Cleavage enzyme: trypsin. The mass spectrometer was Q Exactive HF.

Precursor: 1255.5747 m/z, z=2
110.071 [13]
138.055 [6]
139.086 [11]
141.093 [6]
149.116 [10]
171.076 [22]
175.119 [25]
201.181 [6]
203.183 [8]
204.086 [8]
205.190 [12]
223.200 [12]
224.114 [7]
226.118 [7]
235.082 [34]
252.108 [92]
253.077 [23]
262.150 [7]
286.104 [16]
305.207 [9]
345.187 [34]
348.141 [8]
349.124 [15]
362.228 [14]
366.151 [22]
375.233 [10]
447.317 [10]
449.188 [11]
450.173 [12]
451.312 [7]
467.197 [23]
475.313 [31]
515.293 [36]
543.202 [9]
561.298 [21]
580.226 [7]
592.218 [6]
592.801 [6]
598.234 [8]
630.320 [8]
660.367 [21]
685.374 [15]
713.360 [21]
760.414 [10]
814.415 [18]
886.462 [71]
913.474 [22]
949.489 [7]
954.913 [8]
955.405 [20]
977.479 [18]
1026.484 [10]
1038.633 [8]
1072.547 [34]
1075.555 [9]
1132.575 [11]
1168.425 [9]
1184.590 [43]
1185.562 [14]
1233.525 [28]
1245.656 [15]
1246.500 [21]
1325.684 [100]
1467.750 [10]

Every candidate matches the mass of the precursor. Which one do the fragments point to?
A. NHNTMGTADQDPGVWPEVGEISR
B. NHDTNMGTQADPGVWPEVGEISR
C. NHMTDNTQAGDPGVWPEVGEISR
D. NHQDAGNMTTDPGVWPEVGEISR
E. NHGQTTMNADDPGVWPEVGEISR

A (NHNTMGTADQDPGVWPEVGEISR). Matched b and y ions stand at 12 for A, 9 for B, 9 for C, 9 for D and 10 for E.

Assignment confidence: near certain, 99%
Ion assignments:
m/z 1325.684: y12
m/z 252.108: b2
m/z 886.462: y8
m/z 235.082: b2-NH3
m/z 1072.547: y9
m/z 175.119: y1
m/z 467.197: b4
m/z 366.151: b3
m/z 561.298: y5
m/z 660.367: y6
m/z 349.124: b3-NH3
m/z 110.071: Imm-H
m/z 450.173: b4-NH3
m/z 449.188: b4-H2O
m/z 375.233: y3
m/z 1168.425: b11-NH3
m/z 348.141: b3-H2O
m/z 598.234: b5
m/z 580.226: b5-H2O
m/z 262.150: y2
m/z 224.114: a2